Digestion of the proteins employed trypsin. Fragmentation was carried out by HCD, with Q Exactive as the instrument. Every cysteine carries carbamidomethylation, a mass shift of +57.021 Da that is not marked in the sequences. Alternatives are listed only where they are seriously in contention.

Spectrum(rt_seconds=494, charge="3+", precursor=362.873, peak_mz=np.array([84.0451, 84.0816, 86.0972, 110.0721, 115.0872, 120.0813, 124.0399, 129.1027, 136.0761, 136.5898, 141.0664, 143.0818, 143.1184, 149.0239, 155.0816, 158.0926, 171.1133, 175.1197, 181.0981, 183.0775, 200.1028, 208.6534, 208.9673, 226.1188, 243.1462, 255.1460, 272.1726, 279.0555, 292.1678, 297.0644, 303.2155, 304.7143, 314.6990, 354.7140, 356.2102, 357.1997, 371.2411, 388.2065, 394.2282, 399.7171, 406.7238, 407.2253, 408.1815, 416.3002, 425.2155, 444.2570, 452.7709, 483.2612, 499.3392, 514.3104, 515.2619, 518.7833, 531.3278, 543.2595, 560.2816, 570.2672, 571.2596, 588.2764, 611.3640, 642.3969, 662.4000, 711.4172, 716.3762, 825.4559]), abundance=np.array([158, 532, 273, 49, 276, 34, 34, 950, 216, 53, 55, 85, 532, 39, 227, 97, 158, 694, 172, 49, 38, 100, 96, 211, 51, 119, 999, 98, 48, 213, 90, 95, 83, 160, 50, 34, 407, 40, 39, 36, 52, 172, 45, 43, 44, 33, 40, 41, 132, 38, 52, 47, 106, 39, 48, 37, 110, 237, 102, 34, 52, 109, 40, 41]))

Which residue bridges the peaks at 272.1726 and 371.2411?
Delta = 99.0685; match: valine (V) (residue mass 99.0684).

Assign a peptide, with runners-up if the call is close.
[-17.0265]-QANKYKVPR
How sure: firm

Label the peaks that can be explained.
| m/z | ion |
|---|---|
| 84.0451 | a1 |
| 84.0816 | imm. K-NH3 |
| 136.0761 | imm. Y |
| 136.5898 | y2^2 |
| 155.0816 | a2 |
| 158.0926 | y1-NH3 |
| 175.1197 | y1 |
| 183.0775 | b2 |
| 243.1462 | int(NK) |
| 255.1460 | y2-NH3 |
| 272.1726 | y2 |
| 292.1678 | int(KY) |
| 357.1997 | parent-NH3^3 |
| 371.2411 | y3 |
| 425.2155 | b4 |
| 444.2570 | y7-NH3^2 |
| 452.7709 | y7^2 |
| 499.3392 | y4 |
| 560.2816 | a5 |
| 570.2672 | b5-H2O |
| 588.2764 | b5 |
| 662.4000 | y5 |
| 716.3762 | b6 |

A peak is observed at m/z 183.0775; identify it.
Assignment for m/z 183.0775: b2, i.e. the first 2 residues (QA), charge 1+.

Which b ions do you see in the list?
b2, b4, b5 and b6.